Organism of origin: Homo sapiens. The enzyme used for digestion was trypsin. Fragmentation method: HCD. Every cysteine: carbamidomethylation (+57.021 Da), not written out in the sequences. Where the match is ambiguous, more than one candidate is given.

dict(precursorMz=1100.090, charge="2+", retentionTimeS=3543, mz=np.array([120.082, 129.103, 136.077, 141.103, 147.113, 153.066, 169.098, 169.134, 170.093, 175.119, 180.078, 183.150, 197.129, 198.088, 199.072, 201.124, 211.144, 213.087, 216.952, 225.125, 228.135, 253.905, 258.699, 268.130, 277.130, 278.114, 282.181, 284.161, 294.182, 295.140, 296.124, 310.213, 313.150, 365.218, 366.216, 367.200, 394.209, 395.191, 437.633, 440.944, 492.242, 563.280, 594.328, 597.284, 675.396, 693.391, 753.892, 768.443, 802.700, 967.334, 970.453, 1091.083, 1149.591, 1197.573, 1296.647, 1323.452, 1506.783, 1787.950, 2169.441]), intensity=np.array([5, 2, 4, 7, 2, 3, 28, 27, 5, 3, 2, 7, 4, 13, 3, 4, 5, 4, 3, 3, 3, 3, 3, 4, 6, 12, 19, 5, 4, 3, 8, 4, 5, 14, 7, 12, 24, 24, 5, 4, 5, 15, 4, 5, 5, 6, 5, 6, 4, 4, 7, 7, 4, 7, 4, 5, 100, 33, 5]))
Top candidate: QSPVPALPIVVQLMEMGFSR
Assignment confidence: 90%
Calculated monoisotopic mass: 2198.1592 Da | Bonds covered: 8 of 19 | Protein: E3 ubiquitin-protein ligase HERC2 (HERC2, O95714) | Organism: Homo sapiens
Matched peaks: 120.082 -> immonium F, 141.103 -> PA-CO internal, 169.098 -> PA internal, 169.134 -> PV-CO internal, 175.119 -> y1, 183.150 -> LP-CO internal, 197.129 -> PV internal, 198.088 -> b2-H2O, 199.072 -> b2-NH3, 211.144 -> LP internal, 228.135 -> VQ internal, 282.181 -> PAL internal, 284.161 -> SPV internal, 294.182 -> PVP internal, 295.140 -> b3-H2O, 296.124 -> b3-NH3, 310.213 -> PIV internal, 313.150 -> b3, 365.218 -> PVPA internal, 394.209 -> b4-H2O, 395.191 -> b4-NH3, 492.242 -> b5-NH3, 563.280 -> b6-NH3, 597.284 -> y5, 693.391 -> b7, 753.892 -> y13++, 970.453 -> y8, 1091.083 -> precursor-H2O++, 1197.573 -> y10, 1296.647 -> y11, 1506.783 -> y13, 1787.950 -> y16